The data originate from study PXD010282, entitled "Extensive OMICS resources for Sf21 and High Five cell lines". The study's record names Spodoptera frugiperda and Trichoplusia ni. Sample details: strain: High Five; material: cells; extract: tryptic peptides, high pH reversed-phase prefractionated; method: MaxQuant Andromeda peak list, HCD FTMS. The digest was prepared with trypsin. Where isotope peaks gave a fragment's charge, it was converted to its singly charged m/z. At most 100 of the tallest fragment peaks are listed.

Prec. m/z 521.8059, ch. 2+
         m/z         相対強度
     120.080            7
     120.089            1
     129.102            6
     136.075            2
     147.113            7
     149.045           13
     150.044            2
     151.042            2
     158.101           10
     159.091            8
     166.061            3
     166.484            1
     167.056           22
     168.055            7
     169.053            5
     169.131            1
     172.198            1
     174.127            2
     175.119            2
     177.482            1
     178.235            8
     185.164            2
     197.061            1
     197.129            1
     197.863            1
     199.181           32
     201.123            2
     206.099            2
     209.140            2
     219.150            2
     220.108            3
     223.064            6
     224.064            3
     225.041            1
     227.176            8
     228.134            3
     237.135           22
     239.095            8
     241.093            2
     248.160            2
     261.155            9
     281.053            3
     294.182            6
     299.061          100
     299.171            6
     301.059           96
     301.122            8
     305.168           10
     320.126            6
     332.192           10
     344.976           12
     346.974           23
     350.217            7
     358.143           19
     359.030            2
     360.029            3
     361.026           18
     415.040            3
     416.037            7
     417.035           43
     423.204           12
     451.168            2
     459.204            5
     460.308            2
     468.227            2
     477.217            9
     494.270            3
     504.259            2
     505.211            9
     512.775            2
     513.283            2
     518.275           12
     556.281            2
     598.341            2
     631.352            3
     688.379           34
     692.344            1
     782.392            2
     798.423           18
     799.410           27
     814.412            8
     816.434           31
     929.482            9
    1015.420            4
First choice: LLQGIWANK
ID confidence: 99%
Mods: none | Elemental formula: C49H79N13O12 | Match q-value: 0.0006 | Observed mass: 1041.597 Da
Peak labels:
mz,ion
147.113,y1
261.155,y2
332.192,y3
518.275,y4
631.352,y5
688.379,y6
816.434,y7
227.176,b2
129.102,y1-H2O
799.410,y7-NH3
199.181,a2
299.171,int LQG
159.091,W immonium